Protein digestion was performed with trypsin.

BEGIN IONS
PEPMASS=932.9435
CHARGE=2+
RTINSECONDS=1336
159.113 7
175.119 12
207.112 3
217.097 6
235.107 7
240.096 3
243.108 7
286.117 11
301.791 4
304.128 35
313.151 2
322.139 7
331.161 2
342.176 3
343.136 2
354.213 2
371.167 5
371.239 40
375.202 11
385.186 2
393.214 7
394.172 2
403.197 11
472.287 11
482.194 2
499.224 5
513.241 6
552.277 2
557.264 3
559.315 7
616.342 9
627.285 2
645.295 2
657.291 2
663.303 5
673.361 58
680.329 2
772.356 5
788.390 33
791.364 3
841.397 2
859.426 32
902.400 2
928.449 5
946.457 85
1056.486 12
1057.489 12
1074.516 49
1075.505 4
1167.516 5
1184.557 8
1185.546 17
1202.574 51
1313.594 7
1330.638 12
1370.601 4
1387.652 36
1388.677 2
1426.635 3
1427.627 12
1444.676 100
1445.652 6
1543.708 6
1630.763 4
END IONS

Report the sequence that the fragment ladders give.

With m/z 932.9435 and charge 2+, the precursor has a neutral mass of 1863.872 Da.

Start at 19.018 (water plus a proton) and follow the y series from the C-terminus:
y1 175.119: +156.101 = R
y3 371.239: +196.120 = a gap that could be P + V
y4 472.287: +101.048 = T
y5 559.315: +87.028 = S
y6 616.342: +57.027 = G
y7 673.361: +57.019 = G
y8 788.390: +115.029 = a gap consistent with D
y9 859.426: +71.036 = A
y10 946.457: +87.031 = S
y11 1074.516: +128.059 = Q
y12 1202.574: +128.058 = Q
y13 1330.638: +128.064 = Q
y14 1387.652: +57.014 = G
y15 1444.676: +57.024 = G
y(n) 1630.763: +186.087 = a gap that could be W, or S + V
Remaining mass between the last y ion and MH+: 234.12 = a gap that could be A + Y, or F + S, or H + P

b series, read from the N-terminus, beginning at a proton (1.007):
b2 235.107: +234.100 = a gap that could be A + Y, or F + S, or H + P
b3 322.139: +87.032 = S
b(n) 663.303: +341.164 = residues not identified by this step
b(n) 791.364: +128.061 = Q

Joining the ladders at b 322.139 and y 1444.676: 99.07 = V

Putting the steps together: [234.100]SVGGQQQSA[115.029]GGST[196.120]R. This is not a full sequence.

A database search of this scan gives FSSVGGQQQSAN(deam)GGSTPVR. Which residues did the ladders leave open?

The gap of 234.100 is FS, calculated 234.100.
The gap of 115.029 is N(deam), calculated 115.027.
The gap of 196.120 is PV, calculated 196.121.
Its calculated mass is 1863.871 Da, and the precursor gives 1863.872.

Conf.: very high, 99%
Peak annotations:
175.119 → y1
207.112 → a2
217.097 → b2-18
235.107 → b2
243.108 → int(GGQ)
304.128 → b3-18
322.139 → b3
331.161 → int(SSVG)
342.176 → int(VGGQ)
354.213 → y3-17
371.167 → int(GGQQ)
371.239 → y3
403.197 → b4-18
472.287 → y4
559.315 → y5
616.342 → y6
645.295 → b7-18
663.303 → b7
673.361 → y7
788.390 → y8
791.364 → b8
859.426 → y9
902.400 → b9-17
928.449 → y10-18
946.457 → y10
1057.489 → y11-17
1074.516 → y11
1184.557 → y12-18
1185.546 → y12-17
1202.574 → y12
1313.594 → y13-17
1330.638 → y13
1387.652 → y14
1444.676 → y15
1630.763 → y17